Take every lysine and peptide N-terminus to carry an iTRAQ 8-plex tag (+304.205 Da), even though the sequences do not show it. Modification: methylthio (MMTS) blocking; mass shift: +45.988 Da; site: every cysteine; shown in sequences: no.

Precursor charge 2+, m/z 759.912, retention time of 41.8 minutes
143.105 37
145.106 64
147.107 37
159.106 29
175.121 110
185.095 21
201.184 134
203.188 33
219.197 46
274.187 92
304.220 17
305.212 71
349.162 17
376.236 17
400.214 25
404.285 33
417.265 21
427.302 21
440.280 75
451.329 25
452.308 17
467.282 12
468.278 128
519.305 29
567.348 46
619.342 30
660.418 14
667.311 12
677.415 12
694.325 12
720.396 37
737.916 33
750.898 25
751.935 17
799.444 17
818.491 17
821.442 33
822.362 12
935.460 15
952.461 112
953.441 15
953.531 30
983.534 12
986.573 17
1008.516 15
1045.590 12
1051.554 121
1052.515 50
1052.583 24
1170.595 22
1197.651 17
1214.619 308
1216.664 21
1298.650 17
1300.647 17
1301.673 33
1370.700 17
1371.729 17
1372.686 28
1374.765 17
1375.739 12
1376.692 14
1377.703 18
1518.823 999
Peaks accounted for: 175.121 [y1 +R]; 619.342 [y5]; 720.396 [y6 +T]; 821.442 [y7 +T]; 952.461 [y8 +M]; 1051.554 [y9 +V]; 468.278 [b1 +Y]; 567.348 [b2 +V]; 799.444 [b4 +MT]; 400.214 [y3-NH3]; 935.460 [y8-NH3]; 983.534 [b6-H2O]; 1197.651 [b8-H2O]; 440.280 [a1]; 750.898 [precursor-H2O 2+]; 1518.823 [precursor]; 305.212 [intact tag]
First choice: YVMTTTTLER [99%]
Chemical formula: C59[13C]7H111N16[15N]O21S; Monoisotopic mass: 1517.8066 Da; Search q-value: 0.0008; Organism: Homo sapiens; Order not shown by the fragments: T6-E9

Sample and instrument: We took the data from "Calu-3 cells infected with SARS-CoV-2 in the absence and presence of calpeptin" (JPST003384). Organism(s): Homo sapiens. Recorded for this sample: strain: Calu-3; material: cells. Proteins were cut into peptides with trypsin. Acquired on TripleTOF 5600.